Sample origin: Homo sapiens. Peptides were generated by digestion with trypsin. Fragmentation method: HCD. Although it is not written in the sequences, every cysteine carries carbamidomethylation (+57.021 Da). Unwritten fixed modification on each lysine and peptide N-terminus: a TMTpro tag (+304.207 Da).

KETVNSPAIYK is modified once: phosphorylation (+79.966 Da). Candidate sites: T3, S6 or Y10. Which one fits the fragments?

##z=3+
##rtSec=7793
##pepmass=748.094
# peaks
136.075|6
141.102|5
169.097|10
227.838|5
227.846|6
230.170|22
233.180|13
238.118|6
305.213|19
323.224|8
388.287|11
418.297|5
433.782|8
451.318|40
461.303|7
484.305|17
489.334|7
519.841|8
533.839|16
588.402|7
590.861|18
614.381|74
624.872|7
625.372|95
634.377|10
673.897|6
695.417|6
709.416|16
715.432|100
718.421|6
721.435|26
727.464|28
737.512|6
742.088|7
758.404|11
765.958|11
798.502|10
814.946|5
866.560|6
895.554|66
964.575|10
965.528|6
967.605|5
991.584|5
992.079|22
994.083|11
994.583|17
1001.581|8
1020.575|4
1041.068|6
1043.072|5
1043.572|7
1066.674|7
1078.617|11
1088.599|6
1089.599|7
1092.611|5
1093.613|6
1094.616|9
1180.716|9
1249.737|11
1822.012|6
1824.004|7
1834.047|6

S6 is the modified position, so the peptide reads KETVNS[+79.9663]PAIYK. A modification at S6 accounts for b3^2 at 484.305, b4^2 at 533.839 and b5^2 at 590.861, whereas one at T3 does not. Evidence: y2 at 614.381, y3 at 727.464 and y5 at 895.554. Fits S6. Does not fit Y10.

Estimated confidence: high, 99%
Marked peaks: y1 = 451.318 | y2 = 614.381 | y3 = 727.464 | y4 = 798.502 | y5 = 895.554 | b1 = 737.512 | b2 = 866.560 | b2^2 = 433.782 | b3 = 967.605 | b3^2 = 484.305 | b4 = 1066.674 | b4^2 = 533.839 | b5 = 1180.716 | b5^2 = 590.861 | b8^2 = 758.404 | b9^2 = 814.946 | y6-H3PO4 = 964.575 | y7-H3PO4 = 1078.617 | b6-H3PO4 = 1249.737 | b6-H3PO4^2 = 625.372 | b7-H3PO4^2 = 673.897 | b8-H3PO4^2 = 709.416 | b9-H3PO4^2 = 765.958 | precursor-H3PO4^3 = 715.432 | precursor-H2O^3 = 742.088 | int. PA-CO = 141.102 | int. PA = 169.097 | imm. Y = 136.075 | tag ion = 305.213